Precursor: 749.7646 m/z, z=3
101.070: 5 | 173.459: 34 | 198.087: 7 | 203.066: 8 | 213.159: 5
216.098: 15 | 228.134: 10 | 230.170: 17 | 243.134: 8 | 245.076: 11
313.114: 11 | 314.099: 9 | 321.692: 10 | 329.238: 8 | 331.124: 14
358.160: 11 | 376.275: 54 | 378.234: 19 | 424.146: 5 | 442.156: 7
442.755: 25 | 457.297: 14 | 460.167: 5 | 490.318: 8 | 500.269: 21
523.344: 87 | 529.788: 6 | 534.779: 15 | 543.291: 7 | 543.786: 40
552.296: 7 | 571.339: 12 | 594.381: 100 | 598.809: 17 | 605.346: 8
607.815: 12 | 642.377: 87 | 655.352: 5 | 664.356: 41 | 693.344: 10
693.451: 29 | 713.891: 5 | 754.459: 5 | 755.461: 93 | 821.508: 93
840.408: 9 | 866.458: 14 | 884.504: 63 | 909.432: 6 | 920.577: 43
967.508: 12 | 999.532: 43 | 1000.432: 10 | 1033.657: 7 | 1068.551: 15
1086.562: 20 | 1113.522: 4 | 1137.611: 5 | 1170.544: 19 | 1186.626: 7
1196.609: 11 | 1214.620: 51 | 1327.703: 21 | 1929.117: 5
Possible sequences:
1. (+229.16)-VQGGALEDSQLVAGVAFK(+229.16): 99%
Modified residues: a TMT 6/10/11-plex tag on the N-terminus and a TMT 6/10/11-plex tag on K18 | Calculated mass: 2246.2676 Da | Protein: T-complex protein 1 subunit eta (CCT7, Q99832) | Taxon: Homo sapiens | Precursor neutral mass: 2246.272 Da | Residues the ladder does not order: A13-G14
Fragment ions:
- Q immonium, 101.070
- int SQ-H2O, 198.087
- int DS, 203.066
- int LV, 213.159
- int SQ, 216.098
- int VAG, 228.134
- tag ion, 230.170
- int LE, 243.134
- int ED, 245.076
- int DSQ-H2O, 313.114
- b1, 329.238
- int DSQ, 331.124
- int LED, 358.160
- y1, 376.275
- b2, 457.297
- int EDSQ, 460.167
- y2, 523.344
- b4, 571.339
- y3, 594.381
- b5, 642.377
- y4, 693.451
- b6, 755.461
- y6, 821.508
- b7, 884.504
- y7, 920.577
- b8, 999.532
- y8, 1033.657
- b9-H2O, 1068.551
- b9, 1086.562
- a10, 1186.626
- b10-H2O, 1196.609
- b10, 1214.620
- b11, 1327.703
Apparently also in the isolation window: (+229.16)-YGQDFC(+57.02)LGITGGFDNK(+229.16), 3+, precursor 750.72. Ions: y2 490.318, y3 605.346, b4 693.344, b5 840.408, y6 866.458, y7 967.508, b6 1000.432, b7 1113.522, y9 1137.611, b8 1170.544

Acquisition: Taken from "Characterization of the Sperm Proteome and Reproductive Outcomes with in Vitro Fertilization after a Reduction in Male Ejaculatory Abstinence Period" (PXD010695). The biological material was derived from Homo sapiens. Recorded for this sample: material: sperm from semen; clinical group: normal. Peptides were generated by digestion with trypsin. Instrument: Orbitrap Fusion; fragmentation: HCD.